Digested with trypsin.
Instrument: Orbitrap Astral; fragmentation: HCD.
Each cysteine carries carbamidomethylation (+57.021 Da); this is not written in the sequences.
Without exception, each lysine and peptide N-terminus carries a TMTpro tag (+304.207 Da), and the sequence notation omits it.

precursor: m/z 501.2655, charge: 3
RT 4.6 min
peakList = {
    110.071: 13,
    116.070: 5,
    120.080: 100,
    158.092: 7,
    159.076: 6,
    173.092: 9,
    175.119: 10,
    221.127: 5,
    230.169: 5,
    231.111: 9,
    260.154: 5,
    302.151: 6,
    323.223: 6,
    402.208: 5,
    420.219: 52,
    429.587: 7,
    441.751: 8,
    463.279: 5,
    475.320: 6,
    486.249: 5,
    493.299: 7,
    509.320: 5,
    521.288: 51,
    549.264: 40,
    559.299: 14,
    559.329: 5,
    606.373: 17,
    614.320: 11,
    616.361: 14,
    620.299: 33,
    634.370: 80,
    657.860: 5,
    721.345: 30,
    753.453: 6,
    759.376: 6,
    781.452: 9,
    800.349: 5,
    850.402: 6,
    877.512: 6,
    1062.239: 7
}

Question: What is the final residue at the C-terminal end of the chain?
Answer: Residue: arginine (R).

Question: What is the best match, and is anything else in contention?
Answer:
* DTLFTAESGTR | confident, 99%

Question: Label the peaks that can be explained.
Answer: 120.080 -> imm. F | 158.092 -> y1-NH3+ | 159.076 -> internal GT | 173.092 -> internal TA | 175.119 -> y1+ | 402.208 -> y4-H2O+ | 420.219 -> y4+ | 493.299 -> a2+ | 521.288 -> b2+ | 549.264 -> y5+ | 606.373 -> a3+ | 616.361 -> b3-H2O+ | 620.299 -> y6+ | 634.370 -> b3+ | 721.345 -> y7+ | 850.402 -> y8-H2O+

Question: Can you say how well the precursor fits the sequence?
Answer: The error is +0.1 ppm relative to the theoretical m/z of 501.2654.